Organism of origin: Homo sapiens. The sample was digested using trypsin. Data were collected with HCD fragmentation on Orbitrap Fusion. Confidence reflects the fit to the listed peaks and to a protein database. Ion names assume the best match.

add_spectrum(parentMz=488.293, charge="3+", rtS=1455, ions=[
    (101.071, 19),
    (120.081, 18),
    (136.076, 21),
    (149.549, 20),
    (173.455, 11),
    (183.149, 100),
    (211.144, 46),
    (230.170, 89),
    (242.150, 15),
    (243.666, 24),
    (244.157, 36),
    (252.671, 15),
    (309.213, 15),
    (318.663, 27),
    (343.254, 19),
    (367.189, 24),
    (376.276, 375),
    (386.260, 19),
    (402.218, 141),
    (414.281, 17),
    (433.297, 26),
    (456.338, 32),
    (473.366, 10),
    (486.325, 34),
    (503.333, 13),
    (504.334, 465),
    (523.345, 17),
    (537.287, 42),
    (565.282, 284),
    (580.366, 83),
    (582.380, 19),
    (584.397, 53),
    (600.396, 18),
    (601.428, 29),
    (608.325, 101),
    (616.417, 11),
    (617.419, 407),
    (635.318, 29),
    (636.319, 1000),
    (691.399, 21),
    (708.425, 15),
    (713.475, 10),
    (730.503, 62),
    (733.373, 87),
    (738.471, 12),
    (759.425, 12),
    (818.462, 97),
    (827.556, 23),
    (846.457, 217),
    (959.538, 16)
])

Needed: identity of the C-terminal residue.
K = lysine.

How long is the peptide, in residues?
Number of residues: 9.

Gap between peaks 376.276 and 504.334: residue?
Spacing 128.058 -> glutamine (Q), residue mass 128.059.

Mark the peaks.
376.276 (y1+) | 504.334 (y2+) | 252.671 (y2++) | 617.419 (y3+) | 309.213 (y3++) | 730.503 (y4+) | 827.556 (y5+) | 414.281 (y5++) | 402.218 (b2+) | 565.282 (b3+) | 636.319 (b4+) | 733.373 (b5+) | 846.457 (b6+) | 959.538 (b7+) | 486.325 (y2-H2O+) | 244.157 (y2-NH3++) | 600.396 (y3-NH3+) | 713.475 (y4-NH3+) | 537.287 (a3+) | 608.325 (a4+) | 818.462 (a6+) | 183.149 (internal-PI-CO) | 211.144 (internal-PI) | 242.150 (internal-LQ) | 101.071 (Imm-Q) | 136.076 (Imm-Y) | 230.170 (cleaved tag)

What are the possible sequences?
[TMT6plex]-GDYAPILQK[TMT6plex] (99%)

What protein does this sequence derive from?
Dipeptidyl peptidase 3 (DPP3, Q9NY33), residues 249 to 257.

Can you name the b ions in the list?
b2, b3, b4, b5, b6 and b7.